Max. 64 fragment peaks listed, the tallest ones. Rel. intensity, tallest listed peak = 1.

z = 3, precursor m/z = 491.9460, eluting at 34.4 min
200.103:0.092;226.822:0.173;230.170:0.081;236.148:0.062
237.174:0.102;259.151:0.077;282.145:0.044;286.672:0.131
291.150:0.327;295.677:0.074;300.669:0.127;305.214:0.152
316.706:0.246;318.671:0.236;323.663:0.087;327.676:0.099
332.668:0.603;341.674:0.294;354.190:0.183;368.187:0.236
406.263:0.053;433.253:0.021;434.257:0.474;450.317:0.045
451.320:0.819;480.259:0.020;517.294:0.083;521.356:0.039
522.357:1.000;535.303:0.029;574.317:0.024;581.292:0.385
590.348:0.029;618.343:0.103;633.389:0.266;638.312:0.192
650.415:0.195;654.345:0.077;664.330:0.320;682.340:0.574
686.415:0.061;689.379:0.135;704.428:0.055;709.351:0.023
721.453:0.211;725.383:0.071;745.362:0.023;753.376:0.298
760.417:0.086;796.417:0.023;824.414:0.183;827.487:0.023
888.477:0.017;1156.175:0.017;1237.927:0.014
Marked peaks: 451.320 is y1 +K(+304.21), 522.357 is y2 +A, 650.415 is y3 +Q, 721.453 is y4 +A, 434.257 is b1 +(+304.21)-E, 581.292 is b2 +M(+15.99), 682.340 is b3 +T, 753.376 is b4 +A, 824.414 is b5 +A, 633.389 is y3-NH3, 704.428 is y4-NH3, 517.294 is b2-CH4SO, 618.343 is b3-CH4SO, 664.330 is b3-H2O, 689.379 is b4-CH4SO, 760.417 is b5-CH4SO, 888.477 is b6-CH4SO, 406.263 is a1, 654.345 is a3, 725.383 is a4, 796.417 is a5, 200.103 is internal-AQ, 305.214 is intact tag
First choice: (+304.21)-EM(+15.99)TAAQAK(+304.21) 0.99
Precursor mass error: +0.5 ppm; Intensity explained: 60%; Cleavages seen: 7 of 7; Species: Bdellovibrio bacteriovorus

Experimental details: The sample material stems from Bdellovibrio bacteriovorus HD100. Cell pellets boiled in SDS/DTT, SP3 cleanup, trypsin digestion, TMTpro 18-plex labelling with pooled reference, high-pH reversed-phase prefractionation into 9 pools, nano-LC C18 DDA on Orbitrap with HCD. Experimental condition: strain: HD100 and K-12 MG1655; material: cell pellet; genotype: wild type; medium: Ca/HEPES buffer. The digestion used trypsin. The measurements were made on Orbitrap Fusion Lumos.